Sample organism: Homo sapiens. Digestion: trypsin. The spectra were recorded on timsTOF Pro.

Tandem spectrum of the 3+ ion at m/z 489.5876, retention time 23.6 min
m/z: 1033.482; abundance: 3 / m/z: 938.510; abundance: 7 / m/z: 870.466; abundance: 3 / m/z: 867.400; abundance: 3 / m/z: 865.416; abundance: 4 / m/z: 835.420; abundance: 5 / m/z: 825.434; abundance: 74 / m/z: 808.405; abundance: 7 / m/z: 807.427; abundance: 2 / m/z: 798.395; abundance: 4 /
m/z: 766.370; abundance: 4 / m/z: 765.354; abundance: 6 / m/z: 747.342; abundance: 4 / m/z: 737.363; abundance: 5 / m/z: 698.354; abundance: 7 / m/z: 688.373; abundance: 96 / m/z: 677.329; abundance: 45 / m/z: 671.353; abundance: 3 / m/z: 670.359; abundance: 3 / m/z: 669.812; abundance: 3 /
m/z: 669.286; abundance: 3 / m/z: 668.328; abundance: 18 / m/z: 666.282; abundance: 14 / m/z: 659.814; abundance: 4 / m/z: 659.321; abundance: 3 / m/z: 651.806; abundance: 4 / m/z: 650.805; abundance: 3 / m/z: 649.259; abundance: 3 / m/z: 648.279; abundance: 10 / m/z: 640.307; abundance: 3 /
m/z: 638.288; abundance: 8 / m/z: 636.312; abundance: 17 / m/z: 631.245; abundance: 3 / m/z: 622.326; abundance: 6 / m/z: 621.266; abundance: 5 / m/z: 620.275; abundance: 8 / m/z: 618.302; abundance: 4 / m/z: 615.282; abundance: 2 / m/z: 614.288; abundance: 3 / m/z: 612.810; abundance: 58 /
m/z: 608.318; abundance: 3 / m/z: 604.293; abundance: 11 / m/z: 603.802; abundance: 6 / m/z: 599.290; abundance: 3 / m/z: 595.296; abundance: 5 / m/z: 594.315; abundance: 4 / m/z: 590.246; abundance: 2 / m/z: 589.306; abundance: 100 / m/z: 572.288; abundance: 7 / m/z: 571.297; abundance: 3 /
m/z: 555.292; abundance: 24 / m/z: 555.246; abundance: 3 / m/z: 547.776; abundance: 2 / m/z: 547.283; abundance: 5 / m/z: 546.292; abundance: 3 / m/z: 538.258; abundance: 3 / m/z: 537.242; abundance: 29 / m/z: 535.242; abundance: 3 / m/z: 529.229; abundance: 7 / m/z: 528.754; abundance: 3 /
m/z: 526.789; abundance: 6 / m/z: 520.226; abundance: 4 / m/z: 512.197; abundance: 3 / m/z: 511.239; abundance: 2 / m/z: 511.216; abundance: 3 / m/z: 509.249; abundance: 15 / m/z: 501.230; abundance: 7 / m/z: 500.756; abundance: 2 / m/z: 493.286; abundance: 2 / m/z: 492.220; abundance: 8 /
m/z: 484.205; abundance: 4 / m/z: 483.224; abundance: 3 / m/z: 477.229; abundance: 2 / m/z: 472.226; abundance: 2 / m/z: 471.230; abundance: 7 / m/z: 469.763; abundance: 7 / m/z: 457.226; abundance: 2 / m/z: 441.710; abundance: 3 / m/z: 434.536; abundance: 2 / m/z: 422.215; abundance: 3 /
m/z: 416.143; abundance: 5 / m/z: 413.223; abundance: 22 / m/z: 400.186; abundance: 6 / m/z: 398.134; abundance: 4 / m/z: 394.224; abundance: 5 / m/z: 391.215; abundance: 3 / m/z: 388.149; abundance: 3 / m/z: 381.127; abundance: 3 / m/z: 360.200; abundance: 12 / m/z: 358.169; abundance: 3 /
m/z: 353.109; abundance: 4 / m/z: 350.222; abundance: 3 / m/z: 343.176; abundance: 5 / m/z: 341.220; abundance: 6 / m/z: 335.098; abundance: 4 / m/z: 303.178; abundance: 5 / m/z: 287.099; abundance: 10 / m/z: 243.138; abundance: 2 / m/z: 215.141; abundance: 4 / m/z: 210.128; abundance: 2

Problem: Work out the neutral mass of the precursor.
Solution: The m/z less the proton mass (1.00728), all multiplied by 3, is 1465.741 Da.

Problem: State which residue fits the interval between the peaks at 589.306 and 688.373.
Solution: A difference of 99.067 is observed; it matches valine (V), residue mass 99.068.

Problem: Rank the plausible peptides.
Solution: LEDGNLHVTQGAGR
ID confidence: 99%
Also possible: -

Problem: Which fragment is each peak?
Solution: a2+ (215.14) | b2+ (243.14) | internal DGN (287.10) | y3+ (303.18) | y4-NH3+ (343.18) | internal LHV (350.22) | y4+ (360.20) | internal DGNL (400.19) | y8++ (413.22) | internal EDGN (416.14) | internal GNLH (422.22) | y9++ (469.76) | y5-NH3+ (471.23) | a5+ (501.23) | b5-H2O+ (511.22) | b5-NH3+ (512.20) | y10++ (526.79) | b5+ (529.23) | y11-H2O++ (546.29) | y11++ (555.29) | y6-H2O+ (571.30) | y6-NH3+ (572.29) | y6+ (589.31) | y12-H2O++ (603.80) | y12-NH3++ (604.29) | y12++ (612.81) | b12++ (618.30) | y13-H2O++ (668.33) | y7-H2O+ (670.36) | y7-NH3+ (671.35) | y13++ (677.33) | y7+ (688.37) | y8-H2O+ (807.43) | y8-NH3+ (808.41) | y8+ (825.43) | y9+ (938.51)

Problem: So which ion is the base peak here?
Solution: The peak at m/z 589.306 is y6+: the last 6 residues (TQGAGR), charge 1+.

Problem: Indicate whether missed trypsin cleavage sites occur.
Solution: Count: 0.

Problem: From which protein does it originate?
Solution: Dihydropyrimidinase-related protein 3 (DPYSL3, Q14195), residues 454 to 467.